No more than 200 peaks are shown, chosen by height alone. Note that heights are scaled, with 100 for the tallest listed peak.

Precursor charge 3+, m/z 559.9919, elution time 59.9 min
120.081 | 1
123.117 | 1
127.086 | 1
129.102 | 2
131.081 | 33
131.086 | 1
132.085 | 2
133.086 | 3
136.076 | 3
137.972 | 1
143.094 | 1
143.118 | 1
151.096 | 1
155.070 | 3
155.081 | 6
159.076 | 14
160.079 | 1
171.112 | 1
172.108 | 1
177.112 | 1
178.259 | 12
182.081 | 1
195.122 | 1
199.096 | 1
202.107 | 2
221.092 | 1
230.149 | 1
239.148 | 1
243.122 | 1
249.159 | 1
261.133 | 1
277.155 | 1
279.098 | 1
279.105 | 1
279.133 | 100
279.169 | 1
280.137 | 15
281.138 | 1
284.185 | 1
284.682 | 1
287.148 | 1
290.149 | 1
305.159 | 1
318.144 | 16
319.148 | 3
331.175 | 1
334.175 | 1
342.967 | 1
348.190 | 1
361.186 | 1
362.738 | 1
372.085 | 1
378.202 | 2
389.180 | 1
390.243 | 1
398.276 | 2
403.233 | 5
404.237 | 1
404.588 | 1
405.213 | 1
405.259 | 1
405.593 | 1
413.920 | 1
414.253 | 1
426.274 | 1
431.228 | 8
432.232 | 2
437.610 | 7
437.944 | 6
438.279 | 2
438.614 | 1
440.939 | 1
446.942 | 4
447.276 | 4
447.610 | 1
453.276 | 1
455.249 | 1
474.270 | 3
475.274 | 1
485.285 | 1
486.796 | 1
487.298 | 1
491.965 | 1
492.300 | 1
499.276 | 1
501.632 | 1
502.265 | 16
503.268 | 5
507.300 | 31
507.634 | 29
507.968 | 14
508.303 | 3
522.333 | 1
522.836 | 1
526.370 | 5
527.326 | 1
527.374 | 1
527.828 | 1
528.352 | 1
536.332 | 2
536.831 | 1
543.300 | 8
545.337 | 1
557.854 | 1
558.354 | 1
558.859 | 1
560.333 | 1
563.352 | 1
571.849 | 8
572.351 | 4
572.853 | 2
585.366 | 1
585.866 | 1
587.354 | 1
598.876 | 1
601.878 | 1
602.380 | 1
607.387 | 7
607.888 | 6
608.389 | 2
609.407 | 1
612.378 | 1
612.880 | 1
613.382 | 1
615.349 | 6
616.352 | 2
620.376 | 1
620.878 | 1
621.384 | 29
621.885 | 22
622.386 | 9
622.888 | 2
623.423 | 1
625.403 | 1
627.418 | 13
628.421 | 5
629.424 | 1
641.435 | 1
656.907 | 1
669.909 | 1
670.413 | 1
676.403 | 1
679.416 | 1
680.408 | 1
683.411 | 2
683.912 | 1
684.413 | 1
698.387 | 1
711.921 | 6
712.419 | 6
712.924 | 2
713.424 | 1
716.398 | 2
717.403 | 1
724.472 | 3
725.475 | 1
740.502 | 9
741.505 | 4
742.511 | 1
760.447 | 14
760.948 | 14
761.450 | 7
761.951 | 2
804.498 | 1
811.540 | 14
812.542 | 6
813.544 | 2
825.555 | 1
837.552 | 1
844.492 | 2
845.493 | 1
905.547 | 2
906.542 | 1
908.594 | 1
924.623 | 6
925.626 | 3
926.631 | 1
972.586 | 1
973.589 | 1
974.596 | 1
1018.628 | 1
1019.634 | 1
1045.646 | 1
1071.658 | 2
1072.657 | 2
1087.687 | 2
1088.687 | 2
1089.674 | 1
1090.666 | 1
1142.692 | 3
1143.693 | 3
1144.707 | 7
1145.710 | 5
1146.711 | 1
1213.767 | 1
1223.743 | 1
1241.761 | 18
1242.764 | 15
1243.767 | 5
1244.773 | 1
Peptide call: SAPGYLAITKKVAVPY
ID confidence: 0.99
Formula: C80H128N18O21; Calculated mass: 1676.9501 Da; Precursor mass error: +2.2 ppm; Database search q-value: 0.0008; Organism: Homo sapiens; Neutral mass: 1676.954 Da; Order taken from the database: S1-A2, K11-A13
Fragment annotation: 279.133 is y(2), 131.081 is a(2), 507.300 is y(14)^3, 507.634 is y(14)^3 iso1, 502.265 is PGYLA internal, 318.144 is PGY internal, 280.137 is y(2) iso1, 159.076 is b(2), 507.968 is y(14)^3 iso2, 760.948 is y(14)^2 iso1, 760.447 is y(14)^2, 431.228 is y(4)-H2O, 761.450 is y(14)^2 iso2, 712.419 is y(13)^2 iso1, 615.349 is PGYLAI internal, 711.921 is y(13)^2, 503.268 is PGYLA internal iso1, 508.303 is y(14)^3 iso3, 136.076 is Y immonium, 319.148 is PGY internal iso1, 378.202 is y(3), 616.352 is PGYLAI internal iso1, 712.924 is y(13)^2 iso2, 905.547 is y(8), 536.332 is y(10)-H2O^2, 398.276 is KVAV internal, 132.085 is a(2) iso1, 683.411 is y(12)^2, 761.951 is y(14)^2 iso3, 1071.658 is y(10)-H2O, 1072.657 is y(10)-H2O iso1, 432.232 is y(4)-H2O iso1, 676.403 is y(6), 281.138 is y(2) iso2, 1089.674 is y(10), 536.831 is y(10)-H2O^2 iso1, 906.542 is y(8) iso1, 804.498 is y(7), 334.175 is GYL internal, 683.912 is y(12)^2 iso1, 601.878 is y(11)^2, 1018.628 is y(9), 405.213 is GYLA internal, 389.180 is APGY internal, 453.276 is y(8)^2, 182.081 is y(1), 348.190 is YLA internal, 160.079 is b(2) iso1, 602.380 is y(11)^2 iso1, 684.413 is y(12)^2 iso2, 1019.634 is y(9) iso1, 713.424 is y(13)^2 iso3, 545.337 is y(10)^2

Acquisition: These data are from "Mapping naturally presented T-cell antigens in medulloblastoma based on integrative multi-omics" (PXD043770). Origin (species): Homo sapiens. The workflow contained no protease digestion step. The peptide ions were fragmented by HCD; the mass spectrometer was Orbitrap Fusion Lumos.